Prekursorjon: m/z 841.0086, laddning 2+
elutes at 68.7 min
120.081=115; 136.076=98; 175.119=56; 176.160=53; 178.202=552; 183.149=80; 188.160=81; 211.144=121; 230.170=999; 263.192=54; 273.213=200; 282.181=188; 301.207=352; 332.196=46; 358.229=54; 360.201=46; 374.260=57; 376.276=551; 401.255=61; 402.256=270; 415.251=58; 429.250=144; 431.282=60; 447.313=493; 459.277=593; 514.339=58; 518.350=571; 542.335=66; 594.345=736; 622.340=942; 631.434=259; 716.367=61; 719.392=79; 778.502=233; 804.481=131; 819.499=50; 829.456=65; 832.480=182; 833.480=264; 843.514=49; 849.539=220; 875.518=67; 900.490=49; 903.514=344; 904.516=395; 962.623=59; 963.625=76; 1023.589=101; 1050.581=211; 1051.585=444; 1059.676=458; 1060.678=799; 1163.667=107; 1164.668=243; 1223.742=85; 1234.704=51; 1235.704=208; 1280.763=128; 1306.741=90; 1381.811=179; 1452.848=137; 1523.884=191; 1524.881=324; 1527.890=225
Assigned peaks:
- 120.081: immonium F
- 136.076: immonium Y
- 183.149: internal PL-CO
- 211.144: internal PL
- 230.170: whole tag
- 273.213: a1
- 282.181: internal PLA
- 301.207: b1
- 332.196: internal LAF
- 374.260: a2
- 376.276: y1
- 402.256: b2
- 429.250: internal PLAF
- 431.282: a3
- 447.313: y2
- 459.277: b3
- 518.350: y3
- 542.335: internal PLAFI
- 594.345: a4
- 622.340: b4
- 631.434: y4
- 719.392: b5
- 778.502: y5
- 804.481: a6
- 832.480: b6
- 849.539: y6
- 875.518: a7
- 903.514: b7
- 904.516: b7 iso1
- 962.623: y7
- 1050.581: b8
- 1059.676: y8
- 1163.667: b9
- 1234.704: b10
Putative peptide: [+229.1629]-ATGYPLAFIAAK[+229.1629]
Confidence: very strong, 99%
Calculated mass: 1680.0016 Da; Bond coverage: 11 of 11; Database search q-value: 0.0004; Species: Mus musculus; Observed mass: 1680.003 Da

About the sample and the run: Sample source (organism): Mus musculus. Sample details: run type: fraction series; material: liver; genotype: Hlcs floxed; time: 24 h fasted; tmt mix: eGFP-injected control and iCre-injected Hlcs liver knockout; fraction: 23. Protein cleavage by trypsin. Fragmentation: HCD; instrument: Orbitrap Fusion Lumos.